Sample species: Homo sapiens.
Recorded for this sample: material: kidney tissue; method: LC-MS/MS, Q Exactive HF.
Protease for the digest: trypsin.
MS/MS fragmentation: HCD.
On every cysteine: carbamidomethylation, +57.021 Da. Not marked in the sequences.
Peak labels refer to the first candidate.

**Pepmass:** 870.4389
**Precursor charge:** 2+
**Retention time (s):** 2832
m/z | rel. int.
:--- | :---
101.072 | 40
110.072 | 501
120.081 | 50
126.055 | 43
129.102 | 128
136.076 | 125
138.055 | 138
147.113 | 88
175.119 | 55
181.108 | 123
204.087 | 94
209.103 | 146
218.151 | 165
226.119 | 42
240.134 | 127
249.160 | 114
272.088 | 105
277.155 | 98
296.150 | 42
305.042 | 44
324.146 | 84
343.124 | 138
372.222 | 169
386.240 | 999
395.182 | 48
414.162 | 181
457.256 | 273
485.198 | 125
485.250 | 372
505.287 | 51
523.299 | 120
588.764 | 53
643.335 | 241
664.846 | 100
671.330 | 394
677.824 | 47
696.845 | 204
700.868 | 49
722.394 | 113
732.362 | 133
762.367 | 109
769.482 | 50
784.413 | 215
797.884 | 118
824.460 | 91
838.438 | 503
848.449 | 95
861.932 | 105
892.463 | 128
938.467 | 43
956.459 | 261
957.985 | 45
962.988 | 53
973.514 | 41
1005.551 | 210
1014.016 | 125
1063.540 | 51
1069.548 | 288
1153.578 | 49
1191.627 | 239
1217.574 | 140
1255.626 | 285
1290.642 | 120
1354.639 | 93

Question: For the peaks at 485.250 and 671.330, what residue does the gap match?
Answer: gap=186.080; residue=tryptophan (W); residue mass=186.079

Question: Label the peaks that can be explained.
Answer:
101.072 Imm-Q
110.072 Imm-H
129.102 y1-H2O
136.076 Imm-Y
147.113 y1
181.108 int(AH-CO)
209.103 int(AH)
218.151 y2
240.134 int(PAA)
249.160 a2
277.155 b2
296.150 int(HW-CO)
324.146 int(HW)
386.240 y4
395.182 int(AHW)
457.256 a4
485.250 b4
523.299 y5
643.335 a5
664.846 y12-CH4SO²⁺
671.330 b5
677.824 b11²⁺
696.845 y12²⁺
722.394 y7
732.362 y13²⁺
784.413 b6
838.438 precursor-CH4SO²⁺
861.932 precursor-NH3²⁺
892.463 y9-CH4SO
956.459 y9
1005.551 y10-CH4SO
1069.548 y10
1153.578 b10-CH4SO
1191.627 y11-CH4SO
1217.574 b10
1255.626 y11
1290.642 b11-CH4SO
1354.639 b11

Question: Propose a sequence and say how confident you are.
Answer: YLAHWLSM[Oxidation]AQHPAAK
Estimated probability: 99%

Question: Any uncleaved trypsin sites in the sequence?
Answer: None were missed.

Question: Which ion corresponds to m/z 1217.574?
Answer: Peak m/z 1217.574 -> b10: the first 10 residues (YLAHWLSMAQ), charge 1+.

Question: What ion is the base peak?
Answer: The ion observed at m/z 386.240 is y4. It represents the last 4 residues (PAAK), charge 1+.